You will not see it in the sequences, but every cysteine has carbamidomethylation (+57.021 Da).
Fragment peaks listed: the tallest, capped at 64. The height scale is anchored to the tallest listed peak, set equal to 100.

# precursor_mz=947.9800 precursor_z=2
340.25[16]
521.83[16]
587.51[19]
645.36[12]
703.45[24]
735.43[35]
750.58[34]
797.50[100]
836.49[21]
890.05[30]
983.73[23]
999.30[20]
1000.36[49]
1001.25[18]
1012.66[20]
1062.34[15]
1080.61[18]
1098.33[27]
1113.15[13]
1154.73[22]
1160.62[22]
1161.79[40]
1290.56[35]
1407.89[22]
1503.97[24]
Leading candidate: S(ph)LDPLETYVPLVLEAR [99%]
Modifications: phosphorylation on S1
Molecular formula: C83H136N19O29P
Monoisotopic mass: 1893.9489 Da
Bond coverage: 8 of 15
Order not shown by the fragments: S1-D3, P4-L5, P10-L11, L13-R16
Peak assignments:
y5: 587.51
y11++: 645.36
b6: 735.43
y13++: 750.58
y7: 797.50
b7: 836.49
b8: 999.30
b9-H3PO4: 1000.36
b9-H3PO4 isotope: 1001.25
b9-H2O: 1080.61
b9: 1098.33
y10: 1160.62
b12: 1407.89

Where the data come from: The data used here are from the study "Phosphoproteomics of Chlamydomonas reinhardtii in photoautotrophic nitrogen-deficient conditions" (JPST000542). The sample: organism: Chlamydomonas reinhardtii; material: cells; genotype: wild type; medium: photoautotrophic, nitrogen-deficient, air with 5% CO2. The sample was digested using trypsin. What were the spectra measured on? LTQ Orbitrap. The fragment scans are low resolution (about ±0.5 m/z).